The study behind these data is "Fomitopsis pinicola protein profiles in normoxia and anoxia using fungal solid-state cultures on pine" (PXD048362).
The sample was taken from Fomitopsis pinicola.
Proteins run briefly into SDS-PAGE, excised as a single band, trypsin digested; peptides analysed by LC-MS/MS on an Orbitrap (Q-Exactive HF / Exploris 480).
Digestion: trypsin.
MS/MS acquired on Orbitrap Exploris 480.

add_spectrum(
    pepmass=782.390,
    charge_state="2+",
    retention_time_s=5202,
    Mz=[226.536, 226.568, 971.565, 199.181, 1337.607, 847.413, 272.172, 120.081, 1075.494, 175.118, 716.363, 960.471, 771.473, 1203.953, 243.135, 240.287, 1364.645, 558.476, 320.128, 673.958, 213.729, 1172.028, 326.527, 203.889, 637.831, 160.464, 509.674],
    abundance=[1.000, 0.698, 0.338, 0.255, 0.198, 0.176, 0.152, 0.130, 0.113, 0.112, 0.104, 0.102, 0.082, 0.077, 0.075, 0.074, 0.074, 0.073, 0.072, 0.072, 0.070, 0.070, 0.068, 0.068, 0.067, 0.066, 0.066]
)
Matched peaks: F immonium 120.081; y1 175.118; a2 199.181; y2 272.172; y6 716.363; y7 847.413; y8 960.471; y9 1075.494; y11 1337.607
Proposed sequence: LIDFDIMVESEPR
Confidence in the match: almost certain
Formula: C69H110N16O23S; Explained intensity: 30%; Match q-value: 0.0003; Order not shown by the fragments: D3-F4, V8-E11